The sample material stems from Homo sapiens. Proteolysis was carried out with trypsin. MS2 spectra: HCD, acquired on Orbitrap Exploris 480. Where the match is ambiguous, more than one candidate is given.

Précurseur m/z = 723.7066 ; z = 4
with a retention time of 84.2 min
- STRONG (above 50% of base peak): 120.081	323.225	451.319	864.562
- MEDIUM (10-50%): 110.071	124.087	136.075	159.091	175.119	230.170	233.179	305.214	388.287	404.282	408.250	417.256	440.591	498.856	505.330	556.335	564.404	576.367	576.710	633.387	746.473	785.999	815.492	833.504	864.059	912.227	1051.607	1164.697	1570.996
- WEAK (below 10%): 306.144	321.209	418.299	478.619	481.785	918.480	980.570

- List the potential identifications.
  * [TMTpro]-VTAGISFAIPSDK[TMTpro]IK[TMTpro]K[TMTpro] (confident, 99%)

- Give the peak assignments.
  120.081 [imm. F] | 305.214 [cleaved tag] | 306.144 [internal-SFA] | 404.282 [b1] | 451.319 [y1] | 498.856 [y3^2] | 505.330 [b2] | 576.367 [b3] | 576.710 [y7^3] | 633.387 [b4] | 746.473 [b5] | 815.492 [b6-H2O] | 833.504 [b6] | 864.562 [y7^2] | 980.570 [b7] | 1051.607 [b8] | 1164.697 [b9]

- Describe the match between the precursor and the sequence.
  The expected m/z is 723.7073, making the error -1.0 ppm.

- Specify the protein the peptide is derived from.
  Serine protease HTRA1 (HTRA1, Q92743), residues 347 to 362.